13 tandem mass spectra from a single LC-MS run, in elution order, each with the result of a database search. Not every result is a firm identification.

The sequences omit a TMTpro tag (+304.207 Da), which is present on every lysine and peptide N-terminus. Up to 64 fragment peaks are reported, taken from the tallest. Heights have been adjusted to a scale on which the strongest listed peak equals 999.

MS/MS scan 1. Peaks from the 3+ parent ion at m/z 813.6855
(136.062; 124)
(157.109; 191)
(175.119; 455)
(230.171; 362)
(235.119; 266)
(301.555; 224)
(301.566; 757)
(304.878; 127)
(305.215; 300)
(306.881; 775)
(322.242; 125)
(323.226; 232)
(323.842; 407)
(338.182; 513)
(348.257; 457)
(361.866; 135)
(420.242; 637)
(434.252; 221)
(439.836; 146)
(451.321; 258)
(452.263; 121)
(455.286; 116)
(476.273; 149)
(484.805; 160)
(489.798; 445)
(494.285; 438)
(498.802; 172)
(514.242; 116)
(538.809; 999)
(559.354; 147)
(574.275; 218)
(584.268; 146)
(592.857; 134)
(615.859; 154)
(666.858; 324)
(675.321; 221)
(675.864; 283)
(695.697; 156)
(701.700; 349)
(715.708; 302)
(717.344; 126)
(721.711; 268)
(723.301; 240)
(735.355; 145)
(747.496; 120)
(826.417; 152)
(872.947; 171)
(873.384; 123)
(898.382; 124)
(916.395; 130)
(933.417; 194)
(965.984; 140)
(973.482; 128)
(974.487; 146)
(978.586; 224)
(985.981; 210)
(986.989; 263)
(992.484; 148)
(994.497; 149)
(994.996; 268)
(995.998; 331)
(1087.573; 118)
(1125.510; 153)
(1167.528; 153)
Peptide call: unknown
Measured neutral mass: 2438.035 Da

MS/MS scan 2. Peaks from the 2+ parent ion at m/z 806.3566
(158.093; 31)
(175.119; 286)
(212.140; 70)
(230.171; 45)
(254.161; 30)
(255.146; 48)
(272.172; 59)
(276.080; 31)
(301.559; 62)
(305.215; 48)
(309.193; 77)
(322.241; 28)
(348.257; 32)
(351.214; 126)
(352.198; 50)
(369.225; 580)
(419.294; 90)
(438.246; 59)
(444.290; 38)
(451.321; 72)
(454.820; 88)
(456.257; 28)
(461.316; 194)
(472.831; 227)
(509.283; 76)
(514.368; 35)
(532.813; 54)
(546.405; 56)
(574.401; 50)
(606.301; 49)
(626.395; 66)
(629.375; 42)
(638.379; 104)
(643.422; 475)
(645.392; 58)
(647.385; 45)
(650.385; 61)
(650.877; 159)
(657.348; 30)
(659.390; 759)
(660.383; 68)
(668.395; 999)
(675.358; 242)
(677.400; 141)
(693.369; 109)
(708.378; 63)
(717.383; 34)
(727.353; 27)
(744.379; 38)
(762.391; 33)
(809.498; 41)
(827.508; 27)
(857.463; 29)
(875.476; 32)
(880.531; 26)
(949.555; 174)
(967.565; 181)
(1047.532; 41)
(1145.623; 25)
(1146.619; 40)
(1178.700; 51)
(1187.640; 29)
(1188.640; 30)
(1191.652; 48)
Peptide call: RLS(+79.97)PS(+79.97)AS(+79.97)PPR 0.85; none of these 0.15
Modifications: phosphorylation on S3, phosphorylation on S5 and phosphorylation on S7
Chemical formula: C53[13C]7H106N17[15N]2O26P3
Organism: Mus musculus
Measured neutral mass: 1610.699 Da
Matched peaks: 158.093 = y(1)-NH3 | 175.119 = y(1) | 254.161 = y(2)-H2O | 255.146 = y(2)-NH3 | 272.172 = y(2) | 305.215 = tag ion | 351.214 = y(3)-H2O | 352.198 = y(3)-NH3 | 369.225 = y(3) | 438.246 = y(4)-H3PO4 | 461.316 = b(1) | 509.283 = y(5)-H3PO4 | 546.405 = a(2) | 574.401 = b(2) | 643.422 = b(3)-H3PO4

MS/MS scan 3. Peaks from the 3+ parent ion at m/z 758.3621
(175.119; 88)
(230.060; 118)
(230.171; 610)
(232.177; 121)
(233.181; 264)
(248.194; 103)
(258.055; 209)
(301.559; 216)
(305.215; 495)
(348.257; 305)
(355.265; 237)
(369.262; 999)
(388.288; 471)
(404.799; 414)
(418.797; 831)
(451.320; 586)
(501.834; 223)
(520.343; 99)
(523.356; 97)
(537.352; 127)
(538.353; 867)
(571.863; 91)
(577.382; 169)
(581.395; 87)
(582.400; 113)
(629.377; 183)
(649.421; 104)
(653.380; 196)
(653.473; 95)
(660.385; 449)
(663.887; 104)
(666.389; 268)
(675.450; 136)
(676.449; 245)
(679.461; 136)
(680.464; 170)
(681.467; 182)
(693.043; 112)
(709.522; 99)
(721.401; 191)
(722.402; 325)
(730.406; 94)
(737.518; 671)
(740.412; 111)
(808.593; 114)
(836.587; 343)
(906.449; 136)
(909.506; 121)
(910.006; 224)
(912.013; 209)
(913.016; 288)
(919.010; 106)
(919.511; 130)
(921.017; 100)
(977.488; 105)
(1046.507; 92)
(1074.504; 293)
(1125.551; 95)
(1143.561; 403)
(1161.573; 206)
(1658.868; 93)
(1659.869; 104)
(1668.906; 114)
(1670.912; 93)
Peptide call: KVPS(+79.97)AS(+79.97)DS(+79.97)DSK 0.99
Modifications: phosphorylation on S4, phosphorylation on S6 and phosphorylation on S8
Chemical formula: C69[13C]21H155N16[15N]6O38P3
Organism: Mus musculus
Measured neutral mass: 2272.064 Da
Matched peaks: 305.215 = tag ion | 369.262 = b(1)²⁺ | 418.797 = b(2)²⁺ | 451.320 = y(1) | 501.834 = b(4)-H3PO4²⁺ | 520.343 = y(2)-H2O | 537.352 = b(5)-H3PO4²⁺ | 538.353 = y(2) | 653.380 = y(3) | 709.522 = a(1) | 722.402 = y(4)-H3PO4 | 737.518 = b(1) | 808.593 = a(2) | 836.587 = b(2)

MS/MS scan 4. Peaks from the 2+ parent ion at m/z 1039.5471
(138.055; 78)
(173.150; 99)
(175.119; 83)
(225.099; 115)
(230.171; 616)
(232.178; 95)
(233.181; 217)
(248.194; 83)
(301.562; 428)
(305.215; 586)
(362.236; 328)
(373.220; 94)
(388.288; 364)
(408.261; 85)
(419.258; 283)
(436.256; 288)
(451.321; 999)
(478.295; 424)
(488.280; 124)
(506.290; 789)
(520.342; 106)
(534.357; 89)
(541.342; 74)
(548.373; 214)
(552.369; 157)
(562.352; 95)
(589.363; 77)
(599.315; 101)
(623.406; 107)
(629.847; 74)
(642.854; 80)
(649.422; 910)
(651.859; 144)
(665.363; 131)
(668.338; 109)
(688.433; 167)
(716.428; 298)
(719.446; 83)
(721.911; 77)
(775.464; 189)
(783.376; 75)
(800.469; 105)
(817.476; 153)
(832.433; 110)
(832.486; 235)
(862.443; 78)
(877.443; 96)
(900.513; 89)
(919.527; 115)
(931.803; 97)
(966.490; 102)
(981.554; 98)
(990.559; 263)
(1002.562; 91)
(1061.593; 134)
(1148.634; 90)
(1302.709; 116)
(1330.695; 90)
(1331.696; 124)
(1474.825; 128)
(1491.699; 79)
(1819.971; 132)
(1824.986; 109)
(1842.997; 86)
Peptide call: GGSPLTTTQGGS(+79.97)PTK with an M+1 precursor 0.99
Modifications: phosphorylation on S12
Chemical formula: C73[13C]14H148N19[15N]4O32P
Organism: Mus musculus
Measured neutral mass: 2077.080 Da (M+1 peak)
Matched peaks: 305.215 = tag ion | 362.236 = b(1) | 419.258 = b(2) | 451.321 = y(1) | 478.295 = a(3) | 488.280 = b(3)-H2O | 506.290 = b(3) | 534.357 = y(2)-H2O | 552.369 = y(2) | 649.422 = y(3) | 688.433 = a(5) | 716.428 = b(5) | 775.464 = y(5)-H3PO4 | 817.476 = b(6) | 832.486 = y(6)-H3PO4 | 900.513 = b(7)-H2O | 1061.593 = y(8)-H3PO4 | 1330.695 = b(12)-H3PO4 | 1331.696 = b(12)-H3PO4 M+1

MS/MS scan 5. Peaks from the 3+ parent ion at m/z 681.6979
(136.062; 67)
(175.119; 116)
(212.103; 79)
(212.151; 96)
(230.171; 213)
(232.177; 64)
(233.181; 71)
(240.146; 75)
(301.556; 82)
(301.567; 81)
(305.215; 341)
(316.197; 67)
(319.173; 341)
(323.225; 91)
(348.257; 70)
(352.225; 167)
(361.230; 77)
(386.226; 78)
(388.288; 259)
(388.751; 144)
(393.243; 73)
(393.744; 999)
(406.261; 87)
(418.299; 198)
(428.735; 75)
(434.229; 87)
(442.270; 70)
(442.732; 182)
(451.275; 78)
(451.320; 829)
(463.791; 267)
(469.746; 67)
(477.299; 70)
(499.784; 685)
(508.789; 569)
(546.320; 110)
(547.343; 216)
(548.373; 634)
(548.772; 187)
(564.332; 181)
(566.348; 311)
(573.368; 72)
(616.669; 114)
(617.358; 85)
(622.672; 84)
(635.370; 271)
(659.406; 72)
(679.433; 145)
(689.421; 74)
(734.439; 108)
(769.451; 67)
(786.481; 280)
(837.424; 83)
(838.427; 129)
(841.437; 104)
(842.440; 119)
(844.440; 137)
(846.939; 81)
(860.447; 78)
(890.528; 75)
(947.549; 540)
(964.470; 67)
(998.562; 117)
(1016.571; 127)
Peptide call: LERT(+79.97)PNGPNIDK with an M+1 precursor 0.90
Modifications: phosphorylation on T4
Chemical formula: C73[13C]14H147N20[15N]4O29P
Measured neutral mass: 2042.072 Da (M+1 peak)
Matched peaks: 305.215 = tag ion | 352.225 = b(3)²⁺ | 393.744 = b(4)-H3PO4²⁺ | 418.299 = b(1) | 442.270 = b(5)-H3PO4²⁺ | 442.732 = b(4)²⁺ | 451.320 = y(1) | 547.343 = b(2) | 566.348 = y(2) | 679.433 = y(3) | 786.481 = b(4)-H3PO4 | 890.528 = y(5) | 947.549 = y(6)

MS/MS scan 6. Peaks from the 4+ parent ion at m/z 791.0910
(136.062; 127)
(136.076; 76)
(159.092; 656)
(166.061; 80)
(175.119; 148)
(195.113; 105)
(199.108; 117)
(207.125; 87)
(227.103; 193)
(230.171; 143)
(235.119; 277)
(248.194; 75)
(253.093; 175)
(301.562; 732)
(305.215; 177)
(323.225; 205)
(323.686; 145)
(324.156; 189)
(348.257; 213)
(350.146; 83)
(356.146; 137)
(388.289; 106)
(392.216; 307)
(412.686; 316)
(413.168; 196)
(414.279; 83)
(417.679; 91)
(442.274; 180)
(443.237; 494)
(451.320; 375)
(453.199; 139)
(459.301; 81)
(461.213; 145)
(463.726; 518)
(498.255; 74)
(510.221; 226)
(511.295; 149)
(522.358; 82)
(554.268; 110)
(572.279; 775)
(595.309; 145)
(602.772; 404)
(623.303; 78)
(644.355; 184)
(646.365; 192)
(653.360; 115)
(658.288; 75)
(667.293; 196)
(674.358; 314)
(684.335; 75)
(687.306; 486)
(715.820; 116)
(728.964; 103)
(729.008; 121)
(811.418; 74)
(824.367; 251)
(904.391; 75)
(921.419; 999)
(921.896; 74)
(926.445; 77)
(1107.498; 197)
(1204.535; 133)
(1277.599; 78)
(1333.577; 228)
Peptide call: HS(+79.97)YHDYDEPPEEGLWPHDEGGPGR with an M+1 precursor 0.99
Modifications: phosphorylation on S2
Chemical formula: C130[13C]7H188N35[15N]2O48P
Organism: Mus musculus
Measured neutral mass: 3160.335 Da (M+1 peak)
Matched peaks: 136.076 = immonium Y | 159.092 = immonium W | 175.119 = y(1) | 195.113 = internal PP | 199.108 = internal EP-CO | 207.125 = internal PH-CO | 227.103 = internal EP | 235.119 = internal PH | 253.093 = internal HD | 305.215 = tag ion | 324.156 = internal EPP | 350.146 = internal PHD | 356.146 = internal PEE | 412.686 = y(8)²⁺ | 413.168 = internal PEEG | 414.279 = a(1) | 442.274 = b(1) | 443.237 = y(5) | 453.199 = internal EPPE | 461.213 = y(9)²⁺ | 463.726 = b(5)-H3PO4²⁺ | 510.221 = internal PPEEG | 511.295 = b(2)-H3PO4 | 554.268 = y(6)-H2O | 572.279 = y(6) | 602.772 = b(7)-H3PO4²⁺ | 623.303 = internal PPEEGL | 667.293 = b(8)-H3PO4²⁺ | 674.358 = b(3)-H3PO4 | 687.306 = y(7) | 715.820 = b(9)-H3PO4²⁺ | 811.418 = b(4)-H3PO4 | 824.367 = y(8) | 904.391 = y(9)-NH3 | 921.419 = y(9) | 921.896 = b(13)-H3PO4²⁺ | 926.445 = b(5)-H3PO4 | 1107.498 = y(10) | 1204.535 = b(7)-H3PO4 | 1277.599 = y(12) | 1333.577 = b(8)-H3PO4

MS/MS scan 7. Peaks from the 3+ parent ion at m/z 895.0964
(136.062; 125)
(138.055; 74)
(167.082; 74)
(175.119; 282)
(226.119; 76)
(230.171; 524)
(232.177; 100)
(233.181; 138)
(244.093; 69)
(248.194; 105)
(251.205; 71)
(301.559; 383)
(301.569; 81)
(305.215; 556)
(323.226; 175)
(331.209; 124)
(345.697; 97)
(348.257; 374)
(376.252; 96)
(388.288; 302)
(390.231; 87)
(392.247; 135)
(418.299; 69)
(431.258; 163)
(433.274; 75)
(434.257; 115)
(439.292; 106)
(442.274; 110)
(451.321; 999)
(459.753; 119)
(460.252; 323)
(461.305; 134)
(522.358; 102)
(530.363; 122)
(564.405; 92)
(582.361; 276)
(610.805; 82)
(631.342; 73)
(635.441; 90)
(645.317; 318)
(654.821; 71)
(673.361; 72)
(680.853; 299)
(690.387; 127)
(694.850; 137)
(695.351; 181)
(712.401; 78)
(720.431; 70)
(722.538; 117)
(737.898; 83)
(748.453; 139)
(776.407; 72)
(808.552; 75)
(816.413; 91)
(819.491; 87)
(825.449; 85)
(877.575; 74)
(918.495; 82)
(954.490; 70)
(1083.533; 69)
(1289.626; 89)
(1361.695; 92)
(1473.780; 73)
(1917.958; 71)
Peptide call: NRDVEMGNS(+79.97)VIEENEMK with an M+1 precursor 0.99
Modifications: phosphorylation on S9
Chemical formula: C95[13C]14H183N26[15N]4O41PS2
Organism: Mus musculus
Measured neutral mass: 2682.267 Da (M+1 peak)
Matched peaks: 305.215 = tag ion | 345.697 = b(3)²⁺ | 451.321 = y(1) | 459.753 = b(5)²⁺ | 460.252 = b(5)²⁺ M+1 | 582.361 = y(2) | 610.805 = b(8)²⁺ | 645.317 = b(9)-H3PO4²⁺ | 673.361 = b(3)-NH3 | 690.387 = b(3) | 694.850 = b(10)-H3PO4²⁺ | 695.351 = b(10)-H3PO4²⁺ M+1 | 825.449 = y(4) | 918.495 = b(5) | 954.490 = y(5) | 1083.533 = y(6) | 1289.626 = b(9)-H3PO4

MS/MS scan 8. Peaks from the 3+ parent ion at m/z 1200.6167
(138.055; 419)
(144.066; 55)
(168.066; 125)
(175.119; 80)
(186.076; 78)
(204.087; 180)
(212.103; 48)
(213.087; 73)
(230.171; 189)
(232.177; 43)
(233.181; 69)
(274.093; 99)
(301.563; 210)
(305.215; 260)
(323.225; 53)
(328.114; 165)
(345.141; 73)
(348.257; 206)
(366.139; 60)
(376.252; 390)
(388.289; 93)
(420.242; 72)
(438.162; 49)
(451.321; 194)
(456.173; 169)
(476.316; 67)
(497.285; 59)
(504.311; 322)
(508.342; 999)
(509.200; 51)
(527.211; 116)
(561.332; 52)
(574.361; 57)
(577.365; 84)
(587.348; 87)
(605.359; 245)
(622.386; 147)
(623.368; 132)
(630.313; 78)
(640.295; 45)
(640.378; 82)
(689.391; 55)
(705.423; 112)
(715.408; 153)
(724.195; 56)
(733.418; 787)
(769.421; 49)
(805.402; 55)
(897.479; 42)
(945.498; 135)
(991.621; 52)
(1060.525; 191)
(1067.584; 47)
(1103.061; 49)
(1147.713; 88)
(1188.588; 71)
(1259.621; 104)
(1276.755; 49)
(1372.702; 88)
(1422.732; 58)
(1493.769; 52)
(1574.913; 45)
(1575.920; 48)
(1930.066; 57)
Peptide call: AQTQPDDQAIQAGS(+79.97)TQGLQEGVLVRDGK with an M+1 precursor 0.55; AQTQPDDQAIQAGST(+79.97)QGLQEGVLVRDGK with an M+1 precursor 0.35
These differ only in where the modification sits.
Organism: Mus musculus
Measured neutral mass: 3598.828 Da (M+1 peak)
Matched peaks (top candidate): 213.087 = internal PD | 305.215 = tag ion | 328.114 = internal PDD | 348.257 = a(1) | 376.252 = b(1) | 451.321 = y(1) | 456.173 = internal QPDD | 476.316 = a(2) | 504.311 = b(2) | 508.342 = y(2) | 527.211 = internal PDDQA | 574.361 = y(8)²⁺ | 577.365 = a(3) | 587.348 = b(3)-H2O | 605.359 = b(3) | 623.368 = y(3) | 640.295 = internal PDDQAI | 705.423 = a(4) | 715.408 = b(4)-H2O | 733.418 = b(4) | 945.498 = b(6) | 991.621 = y(6) | 1060.525 = b(7) | 1147.713 = y(8) | 1188.588 = b(8) | 1259.621 = b(9) | 1276.755 = y(9) | 1372.702 = b(10) | 1574.913 = y(12) | 1575.920 = y(12) M+1 | 1930.066 = y(16)-H3PO4

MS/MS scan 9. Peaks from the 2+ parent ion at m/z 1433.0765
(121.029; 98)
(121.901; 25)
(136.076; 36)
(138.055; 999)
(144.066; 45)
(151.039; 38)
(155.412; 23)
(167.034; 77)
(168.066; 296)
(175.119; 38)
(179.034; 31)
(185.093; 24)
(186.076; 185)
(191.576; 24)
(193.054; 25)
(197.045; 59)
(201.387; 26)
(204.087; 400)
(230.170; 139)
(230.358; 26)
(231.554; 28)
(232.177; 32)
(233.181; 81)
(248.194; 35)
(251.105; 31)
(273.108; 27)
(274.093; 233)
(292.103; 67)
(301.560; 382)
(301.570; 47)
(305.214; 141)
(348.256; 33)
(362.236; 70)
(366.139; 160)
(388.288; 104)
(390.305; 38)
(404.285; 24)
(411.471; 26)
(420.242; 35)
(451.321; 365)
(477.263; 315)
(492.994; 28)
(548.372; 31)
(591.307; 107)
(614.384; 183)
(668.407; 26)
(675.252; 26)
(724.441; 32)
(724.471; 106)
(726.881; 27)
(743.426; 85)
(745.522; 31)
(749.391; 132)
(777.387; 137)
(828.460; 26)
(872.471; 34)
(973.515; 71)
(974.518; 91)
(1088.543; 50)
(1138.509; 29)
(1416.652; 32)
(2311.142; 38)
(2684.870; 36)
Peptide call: GDNWYS(+79.97)EDEDT(+79.97)DTEEYK with an M+1 precursor 0.80; GDNWY(+79.97)S(+79.97)EDEDTDTEEYK with an M+1 precursor 0.10; GDNWY(+79.97)SEDEDT(+79.97)DTEEYK with an M+1 precursor 0.05
These differ only in where the modification sits.
Organism: Mus musculus
Measured neutral mass: 2864.138 Da (M+1 peak)
Matched peaks (top candidate): 136.076 = immonium Y | 305.214 = tag ion | 362.236 = b(1) | 451.321 = y(1) | 477.263 = b(2) | 591.307 = b(3) | 614.384 = y(2) | 743.426 = y(3) | 749.391 = a(4) | 777.387 = b(4) | 872.471 = y(4) | 973.515 = y(5) | 974.518 = y(5) M+1 | 1088.543 = y(6) | 1138.509 = b(7)-H3PO4

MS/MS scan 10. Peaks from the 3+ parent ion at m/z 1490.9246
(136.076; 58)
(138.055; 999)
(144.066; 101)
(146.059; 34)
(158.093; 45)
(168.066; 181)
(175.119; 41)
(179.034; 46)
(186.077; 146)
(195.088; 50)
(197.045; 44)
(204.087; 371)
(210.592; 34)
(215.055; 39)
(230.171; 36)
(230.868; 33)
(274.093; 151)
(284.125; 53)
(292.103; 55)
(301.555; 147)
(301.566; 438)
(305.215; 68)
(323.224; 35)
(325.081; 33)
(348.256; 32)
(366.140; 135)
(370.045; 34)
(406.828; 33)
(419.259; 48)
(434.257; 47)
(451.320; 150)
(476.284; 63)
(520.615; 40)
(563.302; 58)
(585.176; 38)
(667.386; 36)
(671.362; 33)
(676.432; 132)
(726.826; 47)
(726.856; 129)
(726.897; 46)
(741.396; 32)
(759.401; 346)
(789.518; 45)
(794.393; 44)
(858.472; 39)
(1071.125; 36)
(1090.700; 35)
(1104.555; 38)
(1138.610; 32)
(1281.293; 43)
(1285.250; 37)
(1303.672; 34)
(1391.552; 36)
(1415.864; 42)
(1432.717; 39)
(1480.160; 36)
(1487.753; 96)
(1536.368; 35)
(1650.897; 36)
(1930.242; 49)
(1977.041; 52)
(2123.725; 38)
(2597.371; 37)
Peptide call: EETEY(+79.97)EY(+79.97)SGSEEEDDSHGEEGEPSSIMNVPGESTLR with an M+2 precursor 0.10; EETEY(+79.97)EYS(+79.97)GSEEEDDSHGEEGEPSSIMNVPGESTLR with an M+2 precursor 0.10; EETEY(+79.97)EYSGS(+79.97)EEEDDSHGEEGEPSSIMNVPGESTLR with an M+2 precursor 0.10; EETEY(+79.97)EYSGSEEEDDS(+79.97)HGEEGEPSSIMNVPGESTLR with an M+2 precursor 0.05; none of these 0.65
These differ only in where the modification sits.
Measured neutral mass: 4469.752 Da (M+2 peak)
Matched peaks (top candidate): 136.076 = immonium Y | 158.093 = y(1)-NH3 | 175.119 = y(1) | 305.215 = tag ion | 434.257 = b(1) | 476.284 = y(4) | 563.302 = b(2) | 741.396 = y(7)-H2O | 759.401 = y(7) | 858.472 = y(8) | 1303.672 = y(12) | 1487.753 = y(14) | 2123.725 = b(14)-H2O

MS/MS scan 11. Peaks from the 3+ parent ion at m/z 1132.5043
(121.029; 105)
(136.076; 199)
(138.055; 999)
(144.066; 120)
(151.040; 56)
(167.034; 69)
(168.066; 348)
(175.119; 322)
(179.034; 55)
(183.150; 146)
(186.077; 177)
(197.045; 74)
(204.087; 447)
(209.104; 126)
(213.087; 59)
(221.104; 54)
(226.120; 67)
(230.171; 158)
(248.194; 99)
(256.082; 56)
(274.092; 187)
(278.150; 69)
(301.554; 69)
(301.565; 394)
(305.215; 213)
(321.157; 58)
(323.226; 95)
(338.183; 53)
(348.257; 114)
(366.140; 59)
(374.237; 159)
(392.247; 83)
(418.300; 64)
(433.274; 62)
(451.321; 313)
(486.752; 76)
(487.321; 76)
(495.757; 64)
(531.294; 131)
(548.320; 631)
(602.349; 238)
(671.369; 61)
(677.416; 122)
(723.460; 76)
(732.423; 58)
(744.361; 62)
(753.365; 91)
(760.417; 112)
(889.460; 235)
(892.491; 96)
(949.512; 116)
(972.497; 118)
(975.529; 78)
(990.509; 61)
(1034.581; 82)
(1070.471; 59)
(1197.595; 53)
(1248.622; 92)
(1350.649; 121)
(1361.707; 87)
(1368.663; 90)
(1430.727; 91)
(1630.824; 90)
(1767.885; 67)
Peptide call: S(+79.97)LDSAETYSQHAQS(+79.97)LDGTM(+15.99)GSSIPLYR with an M+1 precursor 0.75; SLDS(+79.97)AETYSQHAQS(+79.97)LDGTM(+15.99)GSSIPLYR with an M+1 precursor 0.10; none of these 0.15
These differ only in where the modification sits.
Organism: Mus musculus
Measured neutral mass: 3394.491 Da (M+1 peak)
Matched peaks (top candidate): 136.076 = immonium Y | 175.119 = y(1) | 305.215 = tag ion | 321.157 = y(2)-NH3 | 338.183 = y(2) | 487.321 = b(2)-H3PO4 | 531.294 = y(4)-NH3 | 548.320 = y(4) | 602.349 = b(3)-H3PO4 | 753.365 = b(11)-H3PO4²⁺ | 760.417 = b(5)-H3PO4 | 889.460 = b(6)-H3PO4 | 892.491 = y(8) | 975.529 = y(9)-CH4SO | 990.509 = b(7)-H3PO4 | 1070.471 = b(7)-H2O | 1197.595 = y(11) | 1248.622 = y(12)-CH4SO | 1361.707 = y(13)-CH4SO | 1368.663 = b(10)-H3PO4

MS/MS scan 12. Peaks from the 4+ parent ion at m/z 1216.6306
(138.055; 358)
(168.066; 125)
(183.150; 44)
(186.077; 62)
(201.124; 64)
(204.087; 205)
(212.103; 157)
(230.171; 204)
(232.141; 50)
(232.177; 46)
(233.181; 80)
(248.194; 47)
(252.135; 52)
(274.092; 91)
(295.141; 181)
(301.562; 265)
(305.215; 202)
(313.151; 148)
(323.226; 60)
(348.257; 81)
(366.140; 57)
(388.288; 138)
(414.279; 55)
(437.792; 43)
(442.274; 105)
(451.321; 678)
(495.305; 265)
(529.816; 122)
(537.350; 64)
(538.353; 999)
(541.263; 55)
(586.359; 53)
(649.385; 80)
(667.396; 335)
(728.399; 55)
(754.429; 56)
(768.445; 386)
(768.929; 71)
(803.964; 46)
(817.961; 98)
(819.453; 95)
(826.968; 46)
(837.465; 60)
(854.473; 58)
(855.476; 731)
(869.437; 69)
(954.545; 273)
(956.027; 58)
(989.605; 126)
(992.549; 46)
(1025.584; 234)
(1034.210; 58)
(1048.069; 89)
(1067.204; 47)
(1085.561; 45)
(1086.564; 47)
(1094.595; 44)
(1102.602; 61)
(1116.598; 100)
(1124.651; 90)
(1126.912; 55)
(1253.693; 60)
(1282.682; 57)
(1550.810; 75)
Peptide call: HKDS(+79.97)LSNYVFQGQHPLTLNESNPNTVEVAVSTESK with an M+1 precursor 0.90
Modifications: phosphorylation on S4
Chemical formula: C191[13C]21H337N50[15N]6O71P
Organism: Mus musculus
Measured neutral mass: 4862.493 Da (M+1 peak)
Matched peaks: 201.124 = internal LS | 212.103 = internal NP | 295.141 = internal PNT-H2O | 305.215 = tag ion | 313.151 = internal PNT | 414.279 = a(1) | 437.792 = b(2)²⁺ | 442.274 = b(1) | 451.321 = y(1) | 495.305 = b(3)²⁺ | 529.816 = b(4)-H3PO4²⁺ | 538.353 = y(2) | 541.263 = internal PNTVE | 586.359 = b(5)-H3PO4²⁺ | 649.385 = y(3)-H2O | 667.396 = y(3) | 768.445 = y(4) | 817.961 = b(9)-H3PO4²⁺ | 837.465 = y(5)-H2O | 855.476 = y(5) | 954.545 = y(6) | 989.605 = b(3) | 1025.584 = y(7) | 1048.069 = b(13)-H3PO4²⁺ | 1116.598 = b(14)-H3PO4²⁺ | 1124.651 = y(8) | 1253.693 = y(9)

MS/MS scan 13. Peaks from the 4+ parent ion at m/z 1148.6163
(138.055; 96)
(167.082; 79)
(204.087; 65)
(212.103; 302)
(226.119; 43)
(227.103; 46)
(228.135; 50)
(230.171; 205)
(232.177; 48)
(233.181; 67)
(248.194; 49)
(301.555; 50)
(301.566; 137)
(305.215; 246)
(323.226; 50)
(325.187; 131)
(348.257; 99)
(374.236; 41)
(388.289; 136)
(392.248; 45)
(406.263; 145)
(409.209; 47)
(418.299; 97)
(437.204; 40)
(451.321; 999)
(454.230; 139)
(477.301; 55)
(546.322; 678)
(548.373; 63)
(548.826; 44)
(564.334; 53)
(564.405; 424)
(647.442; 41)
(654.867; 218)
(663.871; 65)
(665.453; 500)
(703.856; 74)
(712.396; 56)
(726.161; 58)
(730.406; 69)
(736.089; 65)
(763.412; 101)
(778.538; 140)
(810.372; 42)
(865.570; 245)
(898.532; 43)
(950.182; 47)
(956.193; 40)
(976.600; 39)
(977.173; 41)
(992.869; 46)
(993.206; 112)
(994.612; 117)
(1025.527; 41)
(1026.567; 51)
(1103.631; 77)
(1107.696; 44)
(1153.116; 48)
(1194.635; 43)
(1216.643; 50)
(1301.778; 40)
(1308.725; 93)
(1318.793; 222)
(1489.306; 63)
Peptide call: TASPS(+79.97)PLRPDAPVEKS(+79.97)PEESTVQVPNLESLTLK with an M+2 precursor 0.40; TAS(+79.97)PSPLRPDAPVEKS(+79.97)PEESTVQVPNLESLTLK with an M+2 precursor 0.25; TASPS(+79.97)PLRPDAPVEKSPEES(+79.97)TVQVPNLESLTLK with an M+2 precursor 0.10; TASPS(+79.97)PLRPDAPVEKSPEEST(+79.97)VQVPNLESLTLK with an M+2 precursor 0.05; none of these 0.20
These differ only in where the modification sits.
Measured neutral mass: 4590.436 Da (M+2 peak)
Matched peaks (top candidate): 212.103 = internal PN | 227.103 = internal PE | 228.135 = internal VQ | 305.215 = tag ion | 325.187 = internal QVP | 406.263 = b(1) | 451.321 = y(1) | 454.230 = internal PNLE | 477.301 = b(2) | 546.322 = b(3)-H2O | 548.826 = b(8)-H3PO4²⁺ | 564.334 = b(3) | 564.405 = y(2) | 647.442 = y(3)-H2O | 654.867 = b(10)-H3PO4²⁺ | 665.453 = y(3) | 703.856 = b(10)²⁺ | 730.406 = b(5)-H3PO4 | 778.538 = y(4) | 810.372 = b(5)-H2O | 865.570 = y(5) | 976.600 = y(6)-H2O | 994.612 = y(6) | 1107.696 = y(7) | 1301.778 = y(9)-NH3 | 1308.725 = b(10)-H3PO4 | 1318.793 = y(9)

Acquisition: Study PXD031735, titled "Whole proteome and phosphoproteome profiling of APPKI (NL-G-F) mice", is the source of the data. Sample: Mus musculus. Sample conditions: material: brain. The proteins were cleaved with trypsin. MS instrument: Q Exactive HF | fragmentation: HCD.